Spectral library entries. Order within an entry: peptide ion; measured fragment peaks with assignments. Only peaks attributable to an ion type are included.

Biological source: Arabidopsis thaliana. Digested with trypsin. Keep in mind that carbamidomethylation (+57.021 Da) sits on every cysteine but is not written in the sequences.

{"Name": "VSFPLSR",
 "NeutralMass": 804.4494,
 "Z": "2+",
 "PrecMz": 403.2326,
 "msms": {"159.113": [12, "a2"], "169.097": [4, "b2-H2O"], "175.119": [17, "y1"], "187.107": [8, "b2"], "236.649": [22, "y4²⁺"], "245.126": [3, "y2-NH3"], "262.151": [7, "y2"], "310.182": [7, "y5²⁺"], "375.235": [13, "y3"], "455.262": [12, "y4-NH3"], "472.289": [100, "y4"], "619.356": [47, "y5"], "706.388": [55, "y6"]}}
ID confidence: confident, 99%

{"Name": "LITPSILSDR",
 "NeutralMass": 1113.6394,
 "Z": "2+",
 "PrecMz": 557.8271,
 "msms": {"157.097": [3, "internal-PS-CO"], "167.081": [2, "internal-PS-H2O"], "171.113": [4, "internal-TP-CO"], "175.119": [12, "y1"], "185.092": [4, "internal-PS"], "199.107": [4, "internal-TP"], "199.180": [51, "a2"], "215.139": [5, "internal-IT"], "227.175": [32, "b2"], "298.175": [2, "internal-PSI"], "310.210": [2, "b3-H2O"], "328.223": [12, "b3"], "377.178": [9, "y3"], "394.218": [32, "y7²⁺"], "435.736": [7, "y8-H2O²⁺"], "444.741": [15, "y8²⁺"], "490.262": [21, "y4"], "492.279": [3, "y9-H2O²⁺"], "603.342": [12, "y5"], "672.363": [2, "y6-H2O"], "690.374": [29, "y6"], "787.429": [100, "y7"], "888.476": [67, "y8"]}}
ID confidence: confident, 99%